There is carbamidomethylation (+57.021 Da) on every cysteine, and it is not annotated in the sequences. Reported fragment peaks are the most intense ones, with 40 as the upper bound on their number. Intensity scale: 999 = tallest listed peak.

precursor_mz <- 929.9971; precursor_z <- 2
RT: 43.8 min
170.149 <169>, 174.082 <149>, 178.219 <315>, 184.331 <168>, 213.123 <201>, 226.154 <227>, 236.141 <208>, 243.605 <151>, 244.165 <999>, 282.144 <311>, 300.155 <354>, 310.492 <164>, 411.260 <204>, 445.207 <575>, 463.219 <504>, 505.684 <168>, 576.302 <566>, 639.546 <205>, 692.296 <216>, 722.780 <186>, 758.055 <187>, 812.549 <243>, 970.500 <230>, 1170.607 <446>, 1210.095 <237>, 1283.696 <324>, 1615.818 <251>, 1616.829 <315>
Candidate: (+42.01)-VASYILSLQGSNPKDPK
P(correct): 40%
Could also be: something else (prob. 60%)
Observed mass: 1857.980 Da
Labelled peaks: y2 at 244.17, b4-H2O at 445.21, b5 at 576.30, b4 at 463.22, y11 at 1170.61, b3 at 300.16, y12 at 1283.70, b15 iso1 at 1616.83, b3-H2O at 282.14, b15 at 1615.82, y9 at 970.50, y2-H2O at 226.15, b2 at 213.12

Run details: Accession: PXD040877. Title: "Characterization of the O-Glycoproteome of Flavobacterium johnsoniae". Sample species: Flavobacterium johnsoniae UW101. Experimental condition: strain: UW101; extract: SDS-PAGE gel bands, trypsin digest. Digested with trypsin. Which instrument? Orbitrap Fusion Lumos.